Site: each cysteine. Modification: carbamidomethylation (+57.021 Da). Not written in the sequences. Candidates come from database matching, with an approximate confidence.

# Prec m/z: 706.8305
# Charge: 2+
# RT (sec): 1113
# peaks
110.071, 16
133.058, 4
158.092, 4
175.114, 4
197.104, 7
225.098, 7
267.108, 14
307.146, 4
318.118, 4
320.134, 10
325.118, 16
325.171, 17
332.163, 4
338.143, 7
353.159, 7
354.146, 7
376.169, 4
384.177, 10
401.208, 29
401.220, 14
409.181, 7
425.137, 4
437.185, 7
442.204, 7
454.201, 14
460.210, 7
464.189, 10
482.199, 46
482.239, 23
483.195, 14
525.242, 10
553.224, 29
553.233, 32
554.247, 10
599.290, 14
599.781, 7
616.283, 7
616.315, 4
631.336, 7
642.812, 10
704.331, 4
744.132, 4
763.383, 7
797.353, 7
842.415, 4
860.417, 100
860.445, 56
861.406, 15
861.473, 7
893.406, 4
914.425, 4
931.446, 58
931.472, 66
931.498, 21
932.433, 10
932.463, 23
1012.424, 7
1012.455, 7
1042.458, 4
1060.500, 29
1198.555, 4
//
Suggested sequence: GASHEAPFSQPER - firm
Modifications: none | Molecular formula: C60H89N19O21 | Calculated monoisotopic mass: 1411.6480 Da | Matched intensity: 60% | Neutral mass: 1411.646 Da | Residues the ladder does not order: G1-A2, S9-Q10, P11-E12
Assigned peaks:
y1	175.114
y3	401.220
y5	616.315
y6	763.383
y7	860.417
y8	931.472
y9	1060.500
y10++	599.290
y11++	642.812
b4	353.159
b5	482.199
b6	553.233
b8	797.353
b10	1012.455
y1-NH3	158.092
y3-NH3	384.177
y7-H2O	842.415
y8-NH3	914.425
y9-H2O	1042.458
b5-H2O	464.189
a5	454.201
a6	525.242
internal SH-CO	197.104
internal SH	225.098
internal HE	267.108
internal HEA-H2O	320.134
internal PFS	332.163
internal HEA	338.143
internal SHE	354.146
internal SQPE	442.204
Imm-H	110.071
b5 iso1	483.195
y7 iso1	861.406
y8 iso1	932.463

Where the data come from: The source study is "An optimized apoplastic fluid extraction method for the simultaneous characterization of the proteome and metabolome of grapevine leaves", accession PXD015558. The sample under study is from Vitis vinifera. Sample details: material: leaf apoplastic fluid; extract: apoplastic proteins, methanol/ammonium acetate precipitated, in-gel trypsin digest. Digestion was done with trypsin. The instrument was TripleTOF 6600.